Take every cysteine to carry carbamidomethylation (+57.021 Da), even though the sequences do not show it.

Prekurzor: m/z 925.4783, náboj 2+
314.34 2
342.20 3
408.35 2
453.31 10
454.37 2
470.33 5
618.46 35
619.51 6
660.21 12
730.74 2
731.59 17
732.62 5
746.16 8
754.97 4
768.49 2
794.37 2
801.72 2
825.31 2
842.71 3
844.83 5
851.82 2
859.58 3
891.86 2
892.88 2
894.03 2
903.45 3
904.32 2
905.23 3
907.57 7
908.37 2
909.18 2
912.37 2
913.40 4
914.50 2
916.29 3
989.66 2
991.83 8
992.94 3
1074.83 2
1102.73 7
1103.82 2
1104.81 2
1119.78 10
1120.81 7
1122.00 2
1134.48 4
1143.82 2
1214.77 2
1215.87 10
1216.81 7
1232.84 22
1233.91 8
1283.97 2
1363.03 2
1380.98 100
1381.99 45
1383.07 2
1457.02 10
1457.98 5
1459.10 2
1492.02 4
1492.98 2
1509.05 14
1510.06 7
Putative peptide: AGNVQPYEFILPSTWK
How sure: 0.99
Molecular formula: C88H128N20O24
Precursor mass error: +0.5 ppm
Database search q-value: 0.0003
Order not shown by the fragments: A1-V4, P12-K16
Marked peaks: 618.46 (y(5)); 731.59 (y(6)); 844.83 (y(7)); 991.83 (y(8)); 1283.97 (y(10)); 1380.98 (y(11)); 1509.05 (y(12)); 342.20 (b(4)); 470.33 (b(5)); 730.74 (b(7)); 859.58 (b(8)); 1119.78 (b(10)); 1232.84 (b(11)); 1492.02 (y(12)-NH3); 453.31 (b(5)-NH3); 842.71 (b(8)-NH3); 989.66 (b(9)-NH3); 1215.87 (b(11)-NH3); 314.34 (a(4)); 454.37 (b(5)-NH3 isotope); 619.51 (y(5) isotope); 732.62 (y(6) isotope); 992.94 (y(8) isotope); 1216.81 (b(11)-NH3 isotope); 1233.91 (b(11) isotope); 1381.99 (y(11) isotope); 1492.98 (y(12)-NH3 isotope); 1510.06 (y(12) isotope)

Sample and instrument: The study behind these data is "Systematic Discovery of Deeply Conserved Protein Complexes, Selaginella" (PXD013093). organism=Selaginella moellendorffii. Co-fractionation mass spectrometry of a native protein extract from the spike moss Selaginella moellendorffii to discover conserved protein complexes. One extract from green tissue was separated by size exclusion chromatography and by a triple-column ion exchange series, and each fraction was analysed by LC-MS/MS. Experimental condition: run type: fraction series; material: green tissue; extract: native protein extract, size exclusion chromatography; fraction: SEC fraction 30. Protease: trypsin. MS/MS acquired on Orbitrap Fusion Lumos. Low-resolution MS/MS; allow 0.5 m/z on fragment masses.